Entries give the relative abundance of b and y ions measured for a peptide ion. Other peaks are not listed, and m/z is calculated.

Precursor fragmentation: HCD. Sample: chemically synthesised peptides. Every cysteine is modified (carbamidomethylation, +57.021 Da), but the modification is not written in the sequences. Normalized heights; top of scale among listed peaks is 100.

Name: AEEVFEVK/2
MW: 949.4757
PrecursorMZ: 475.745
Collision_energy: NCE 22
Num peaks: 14
147.113 6 y_1
201.087 89 b_2
246.181 12 y_2
330.130 20 b_3
375.224 8 y_3
375.705 2 y_6++
429.198 6 b_4
440.227 5 y_7++
522.292 29 y_4
576.266 1 b_5
621.361 28 y_5
705.309 2 b_6
750.403 100 y_6
879.446 5 y_7

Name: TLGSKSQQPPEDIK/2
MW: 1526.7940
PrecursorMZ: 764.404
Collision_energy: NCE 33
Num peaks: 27
147.113 20 y_1
215.139 17 b_2
260.197 35 y_2
272.160 7 b_3
359.193 6 b_4
375.224 9 y_3
487.287 5 b_5
504.266 3 y_4
574.320 7 b_6
585.312 4 y_10++
601.319 15 y_5
628.828 5 y_11++
634.810 2 b_12++
657.338 20 y_12++
698.372 100 y_6
702.378 6 b_7
713.880 7 y_13++
826.430 3 y_7
830.437 32 b_8
927.489 2 b_9
954.489 4 y_8
1041.521 23 y_9
1169.616 7 y_10
1256.648 3 y_11
1268.612 11 b_12
1313.670 16 y_12
1381.696 2 b_13

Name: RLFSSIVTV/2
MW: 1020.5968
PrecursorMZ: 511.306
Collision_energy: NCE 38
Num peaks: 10
118.086 21 y_1
219.134 69 y_2
270.192 1 b_2
417.261 2 b_3
452.766 2 b_8++
504.293 3 b_4
591.325 65 b_5
704.409 100 b_6
803.477 43 b_7
904.525 4 b_8

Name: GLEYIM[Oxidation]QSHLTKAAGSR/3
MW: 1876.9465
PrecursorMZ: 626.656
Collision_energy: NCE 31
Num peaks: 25
171.113 82 b_2
175.119 6 y_1
295.174 2 y_6++
300.155 39 b_3
319.172 9 y_3
345.698 6 y_7++
390.210 14 y_4
402.240 4 y_8++
461.247 32 y_5
463.219 11 b_4
470.770 12 y_9++
514.286 20 y_10++
576.303 2 b_5
578.315 25 y_11++
589.342 17 y_6
651.833 100 y_12++
690.389 33 y_7
708.375 75 y_13++
789.906 90 y_14++
803.473 23 y_8
854.428 62 y_15++
940.532 15 y_9
1027.564 15 y_10
1155.623 9 y_11
1302.658 1 y_12

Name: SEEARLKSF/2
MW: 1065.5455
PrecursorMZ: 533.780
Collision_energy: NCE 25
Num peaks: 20
166.086 14 y_1
217.082 49 b_2
253.118 74 y_2
346.124 12 b_3
361.221 6 y_6++
381.213 8 y_3
407.725 30 b_7++
417.162 2 b_4
425.743 32 y_7++
451.241 92 b_8++
490.264 11 y_8++
494.297 5 y_4
573.263 11 b_5
650.398 7 y_5
686.347 15 b_6
721.436 22 y_6
814.442 100 b_7
850.478 52 y_7
901.474 7 b_8
979.521 1 y_8